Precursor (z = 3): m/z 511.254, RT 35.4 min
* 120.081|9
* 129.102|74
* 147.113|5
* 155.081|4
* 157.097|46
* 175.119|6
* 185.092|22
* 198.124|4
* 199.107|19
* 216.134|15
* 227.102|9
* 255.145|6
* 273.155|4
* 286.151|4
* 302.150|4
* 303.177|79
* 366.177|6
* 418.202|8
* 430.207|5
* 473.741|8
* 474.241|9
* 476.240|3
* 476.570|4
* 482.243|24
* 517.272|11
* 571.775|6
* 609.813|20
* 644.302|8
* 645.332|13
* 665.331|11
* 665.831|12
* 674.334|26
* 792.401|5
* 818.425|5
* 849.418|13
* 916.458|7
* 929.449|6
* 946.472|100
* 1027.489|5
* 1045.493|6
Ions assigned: 175.119 = y1+ +R | 303.177 = y2+ +Q | 418.202 = y3+ +D | 517.272 = y4+ +V | 645.332 = y5+ +Q | 792.401 = y6+ +F | 849.418 = y7+ +G | 946.472 = y8+ +P | 473.741 = y8++ | 609.813 = y11++ +GSK | 674.334 = y12++ +E | 482.243 = y13+++ +P | 185.092 = b2+ +SP | 286.151 = y2-NH3+ | 929.449 = y8-NH3+ | 157.097 = a2+ | 155.081 = internal PG | 198.124 = internal SK-H2O | 199.107 = internal PE-CO | 216.134 = internal SK | 227.102 = internal PE | 255.145 = internal GSK-H2O | 273.155 = internal GSK | 302.150 = internal PGF | 430.207 = internal PGFQ | 644.302 = internal PGFQVD | 120.081 = F immonium | 474.241 = y8++ M+1
Peptide candidates: {"SPEGSKPGFQVDQR": 0.99}
Formula: C65H102N20O23
Calculated monoisotopic mass: 1530.7427 Da
Bonds covered: 11 of 13
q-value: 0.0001
Order taken from the database: G4-K6

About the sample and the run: The specimen is from Marchantia polymorpha. Peptides were generated by digestion with trypsin. Instrument: Orbitrap Exploris 480, HCD.